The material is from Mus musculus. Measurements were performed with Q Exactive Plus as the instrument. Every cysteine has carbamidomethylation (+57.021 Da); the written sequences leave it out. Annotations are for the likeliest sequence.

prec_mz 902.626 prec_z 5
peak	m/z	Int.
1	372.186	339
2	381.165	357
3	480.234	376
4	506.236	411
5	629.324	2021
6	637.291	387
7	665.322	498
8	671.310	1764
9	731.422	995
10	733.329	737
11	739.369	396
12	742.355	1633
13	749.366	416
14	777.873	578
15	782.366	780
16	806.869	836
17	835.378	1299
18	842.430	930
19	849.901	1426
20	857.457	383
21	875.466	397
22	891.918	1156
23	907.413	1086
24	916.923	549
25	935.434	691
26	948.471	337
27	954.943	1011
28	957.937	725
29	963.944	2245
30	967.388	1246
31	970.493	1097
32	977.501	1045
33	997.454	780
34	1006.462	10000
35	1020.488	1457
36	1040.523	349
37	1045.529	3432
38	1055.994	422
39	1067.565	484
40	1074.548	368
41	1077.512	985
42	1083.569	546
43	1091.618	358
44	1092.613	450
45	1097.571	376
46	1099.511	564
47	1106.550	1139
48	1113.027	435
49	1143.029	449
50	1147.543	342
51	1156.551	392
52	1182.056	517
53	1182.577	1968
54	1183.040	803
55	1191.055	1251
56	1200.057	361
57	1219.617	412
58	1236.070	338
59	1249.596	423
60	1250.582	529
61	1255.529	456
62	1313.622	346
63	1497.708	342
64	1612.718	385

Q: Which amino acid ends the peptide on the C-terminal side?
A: Arginine, written R.

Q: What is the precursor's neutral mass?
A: 4508.094 Da, calculated as (m/z − 1.00728) × 5.

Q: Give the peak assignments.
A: 506.236: y4, 948.471: y8, 1045.529: y9 +P, 1182.577: y10 +H, 1313.622: y11 +M, 1497.708: y13 +PS, 749.366: y13++, 777.873: y14++ +G, 849.901: y16++ +GS, 907.413: y17++ +D, 957.937: y18++ +T, 1006.462: y19++ +P, 671.310: y19+++, 1055.994: y20++ +V, 1099.511: y21++ +S, 1143.029: y22++ +S, 381.165: b3 +WGH, 480.234: b4 +V, 1255.529: b10, 733.329: b12++ +PL, 1612.718: b13 +F, 806.869: b13++, 835.378: b14++ +G, 891.918: b15++ +L, 935.434: b16++ +S, 963.944: b17++ +G, 1020.488: b18++ +I, 1077.512: b19++ +N, 1113.027: b20++ +A, 742.355: b20+++, 1156.551: b21++ +S, 1200.057: b22++ +S, 1249.596: b23++ +V, 997.454: y19-H2O++, 954.943: b17-H2O++, 1147.543: b21-H2O++, 1191.055: b22-H2O++, 372.186: internal-SGIN

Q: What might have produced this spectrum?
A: WGHVNTDRECPLFGLSGINASSVPTDGSGPSMHPSELIAEMR
Probability correct: 99%

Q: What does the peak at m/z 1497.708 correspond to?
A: The m/z 1497.708 peak is y13, meaning the last 13 residues (PSMHPSELIAEMR), charge 1+.

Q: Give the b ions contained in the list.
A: b3, b4, b10, b12, b13, b14, b15, b16, b17, b18, b19, b20, b21, b22 and b23.